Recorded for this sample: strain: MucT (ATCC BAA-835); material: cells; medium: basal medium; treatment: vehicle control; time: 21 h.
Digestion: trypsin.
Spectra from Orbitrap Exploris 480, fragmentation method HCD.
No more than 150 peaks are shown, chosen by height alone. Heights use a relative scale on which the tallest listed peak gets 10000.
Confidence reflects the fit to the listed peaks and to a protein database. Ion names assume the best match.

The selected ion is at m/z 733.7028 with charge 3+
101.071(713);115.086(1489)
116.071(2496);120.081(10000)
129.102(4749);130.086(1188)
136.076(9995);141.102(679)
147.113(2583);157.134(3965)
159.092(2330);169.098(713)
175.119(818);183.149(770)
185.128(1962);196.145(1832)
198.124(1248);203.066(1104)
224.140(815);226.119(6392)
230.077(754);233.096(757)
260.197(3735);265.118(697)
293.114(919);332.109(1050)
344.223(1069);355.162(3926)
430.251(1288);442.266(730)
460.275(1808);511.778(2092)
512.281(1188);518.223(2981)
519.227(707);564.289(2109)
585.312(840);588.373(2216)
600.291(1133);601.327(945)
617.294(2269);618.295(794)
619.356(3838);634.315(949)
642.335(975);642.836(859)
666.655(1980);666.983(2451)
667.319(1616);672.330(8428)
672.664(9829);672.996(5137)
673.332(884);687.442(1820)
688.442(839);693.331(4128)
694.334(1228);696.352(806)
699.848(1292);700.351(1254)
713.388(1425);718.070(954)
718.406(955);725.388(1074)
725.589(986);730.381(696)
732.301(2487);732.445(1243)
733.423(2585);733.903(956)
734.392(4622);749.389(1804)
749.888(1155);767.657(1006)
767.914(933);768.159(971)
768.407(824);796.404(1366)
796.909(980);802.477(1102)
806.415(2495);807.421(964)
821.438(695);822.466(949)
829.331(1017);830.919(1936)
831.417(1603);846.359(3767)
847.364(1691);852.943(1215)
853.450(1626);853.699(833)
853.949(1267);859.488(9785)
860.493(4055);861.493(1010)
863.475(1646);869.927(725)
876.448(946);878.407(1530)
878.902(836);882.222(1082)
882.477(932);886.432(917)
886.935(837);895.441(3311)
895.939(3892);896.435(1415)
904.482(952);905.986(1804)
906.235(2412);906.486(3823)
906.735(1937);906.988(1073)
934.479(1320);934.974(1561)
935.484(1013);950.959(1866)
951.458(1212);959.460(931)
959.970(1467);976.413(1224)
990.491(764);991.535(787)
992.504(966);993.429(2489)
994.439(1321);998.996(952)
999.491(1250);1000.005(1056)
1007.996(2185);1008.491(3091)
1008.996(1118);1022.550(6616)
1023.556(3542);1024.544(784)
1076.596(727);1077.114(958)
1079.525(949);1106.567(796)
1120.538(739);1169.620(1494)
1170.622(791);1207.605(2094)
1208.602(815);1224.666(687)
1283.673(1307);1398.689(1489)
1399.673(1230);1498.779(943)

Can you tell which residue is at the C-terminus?
Lysine (K).

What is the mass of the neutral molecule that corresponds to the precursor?
2198.087 Da; that is (m/z − 1.00728) times 3.

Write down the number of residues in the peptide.
The peptide has 19 residues.

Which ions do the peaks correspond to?
| m/z | ion |
|---|---|
| 147.11 | y(1) +K |
| 260.20 | y(2) +I |
| 460.28 | y(4) +AE |
| 588.37 | y(5) +K |
| 687.44 | y(6) +V |
| 344.22 | y(6)++ |
| 859.49 | y(8) +GD |
| 430.25 | y(8)++ |
| 1022.55 | y(9) +Y |
| 511.78 | y(9)++ |
| 1169.62 | y(10) +F |
| 585.31 | y(10)++ |
| 1283.67 | y(11) +N |
| 642.34 | y(11)++ |
| 1398.69 | y(12) +D |
| 699.85 | y(12)++ |
| 749.39 | y(13)++ +V |
| 830.92 | y(14)++ +Y |
| 895.44 | y(15)++ +E |
| 959.46 | y(16)++ +Q |
| 1008.00 | y(17)++ +P |
| 672.33 | y(17)+++ |
| 185.13 | b(2) +LA |
| 129.10 | y(1)-H2O |
| 130.09 | y(1)-NH3 |
| 442.27 | y(4)-H2O |
| 886.43 | y(15)-H2O++ |
| 950.96 | y(16)-NH3++ |
| 999.00 | y(17)-H2O++ |
| 157.13 | a(2) |
| 141.10 | internal AP-CO |
| 169.10 | internal AP |
| 198.12 | internal PQ-CO |
| 226.12 | internal PQ |
| 230.08 | internal DN |
| 265.12 | internal EY-CO |
| 293.11 | internal EY |
| 355.16 | internal PQE |
| 518.22 | internal PQEY |
| 617.29 | internal PQEYV |
| 101.07 | imm(Q) |
| 120.08 | imm(F) |
| 136.08 | imm(Y) |
| 512.28 | y(9)++ iso1 |
| 519.23 | internal PQEY iso1 |
| 618.30 | internal PQEYV iso1 |
| 642.84 | y(11)++ iso1 |
| 672.66 | y(17)+++ iso1 |
| 673.00 | y(17)+++ iso2 |
| 673.33 | y(17)+++ iso3 |
| 688.44 | y(6) iso1 |
| 700.35 | y(12)++ iso1 |
| 749.89 | y(13)++ iso1 |
| 831.42 | y(14)++ iso1 |
| 860.49 | y(8) iso1 |
| 861.49 | y(8) iso2 |
| 886.94 | y(15)-H2O++ iso1 |
| 895.94 | y(15)++ iso1 |
| 896.44 | y(15)++ iso2 |
| 951.46 | y(16)-NH3++ iso1 |
| 999.49 | y(17)-H2O++ iso1 |
| 1008.49 | y(17)++ iso1 |
| 1009.00 | y(17)++ iso2 |
| 1023.56 | y(9) iso1 |
| 1170.62 | y(10) iso1 |

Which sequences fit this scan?
LAPQEYVDNFYGDVKAEIK - almost certain